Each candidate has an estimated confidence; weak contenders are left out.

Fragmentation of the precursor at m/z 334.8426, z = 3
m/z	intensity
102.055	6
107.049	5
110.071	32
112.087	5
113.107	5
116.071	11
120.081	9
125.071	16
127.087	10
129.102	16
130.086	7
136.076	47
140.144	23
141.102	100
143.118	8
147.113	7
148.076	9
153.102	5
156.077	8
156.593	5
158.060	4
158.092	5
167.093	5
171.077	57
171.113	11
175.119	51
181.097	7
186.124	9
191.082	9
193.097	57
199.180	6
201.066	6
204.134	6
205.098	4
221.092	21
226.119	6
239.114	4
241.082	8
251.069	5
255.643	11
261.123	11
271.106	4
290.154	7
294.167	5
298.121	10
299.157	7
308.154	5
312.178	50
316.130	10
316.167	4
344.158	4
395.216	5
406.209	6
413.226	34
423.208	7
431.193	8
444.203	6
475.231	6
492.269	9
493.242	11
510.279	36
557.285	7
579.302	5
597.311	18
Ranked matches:
1. [Carbamidomethyl]-KGYSPTHR [toss-up]
Observed mass: 1001.506 Da
What each peak is:
* 175.119 = y1
* 312.178 = y2
* 156.593 = y2(2+)
* 413.226 = y3
* 510.279 = y4
* 255.643 = y4(2+)
* 597.311 = y5
* 299.157 = y5(2+)
* 186.124 = b1
* 406.209 = b3
* 493.242 = b4
* 158.092 = y1-NH3
* 294.167 = y2-H2O
* 395.216 = y3-H2O
* 492.269 = y4-H2O
* 579.302 = y5-H2O
* 290.154 = y5-H2O(2+)
* 226.119 = b2-NH3
* 475.231 = b4-H2O
* 193.097 = internal GY-CO
* 221.092 = internal GY
* 239.114 = internal TH
* 110.071 = imm. H
* 112.087 = imm. R-NH3
* 136.076 = imm. Y

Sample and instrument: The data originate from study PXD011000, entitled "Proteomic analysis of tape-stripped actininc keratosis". Source organism: Homo sapiens. Conditions of this sample: material: skin stratum corneum (tape strip); clinical group: actinic keratosis lesion. Proteolysis: trypsin. Measured on Q Exactive (HCD).